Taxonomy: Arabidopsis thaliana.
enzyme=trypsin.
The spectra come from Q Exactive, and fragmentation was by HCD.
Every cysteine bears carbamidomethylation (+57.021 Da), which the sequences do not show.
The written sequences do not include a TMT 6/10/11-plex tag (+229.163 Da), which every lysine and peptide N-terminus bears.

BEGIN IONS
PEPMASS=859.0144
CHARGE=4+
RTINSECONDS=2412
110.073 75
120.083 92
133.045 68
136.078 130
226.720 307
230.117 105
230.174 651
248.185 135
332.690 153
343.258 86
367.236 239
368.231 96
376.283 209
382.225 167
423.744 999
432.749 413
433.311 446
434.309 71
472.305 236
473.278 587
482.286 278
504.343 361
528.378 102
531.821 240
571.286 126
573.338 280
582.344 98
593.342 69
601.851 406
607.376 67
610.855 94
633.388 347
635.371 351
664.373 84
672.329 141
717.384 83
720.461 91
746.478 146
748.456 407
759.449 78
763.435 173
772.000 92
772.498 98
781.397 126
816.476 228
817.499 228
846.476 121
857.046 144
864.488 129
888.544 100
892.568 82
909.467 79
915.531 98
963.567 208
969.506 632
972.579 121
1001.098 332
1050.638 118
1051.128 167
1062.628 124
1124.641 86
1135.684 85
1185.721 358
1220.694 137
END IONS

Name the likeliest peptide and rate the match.
1. HPEAVTVVTGIVGCAGLKPTVAAIEAGK | 99%

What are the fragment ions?
110.073 is H immonium, 133.045 is C(cam) immonium, 230.174 is whole tag, 332.690 is b4^2, 367.236 is b1, 376.283 is y1, 382.225 is b5^2, 423.744 is b6-H2O^2, 432.749 is b6^2, 433.311 is y2, 434.309 is y2 isotope, 473.278 is b7-H2O^2, 482.286 is b7^2, 504.343 is y3, 528.378 is int. GLK, 531.821 is b8^2, 573.338 is b9-H2O^2, 582.344 is b9^2, 593.342 is b3, 601.851 is b10-H2O^2, 610.855 is b10^2, 633.388 is y4, 664.373 is b4, 746.478 is y5, 763.435 is b5, 772.000 is y11^2, 772.498 is y11^2 isotope, 817.499 is y6, 846.476 is b6-H2O, 857.046 is y13^2, 864.488 is b6, 888.544 is y7, 892.568 is y14^2, 963.567 is b7, 972.579 is y15^2, 1001.098 is y16^2, 1050.638 is y17^2, 1051.128 is y17^2 isotope, 1062.628 is b8, 1135.684 is y19^2, 1185.721 is y10, 1220.694 is b10

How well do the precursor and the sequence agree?
From the calculated m/z, 859.0018, an error of +14.6 ppm follows.

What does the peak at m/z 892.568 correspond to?
The ion observed at m/z 892.568 is y14^2. It represents the last 14 residues (AGLKPTVAAIEAGK), charge 2+.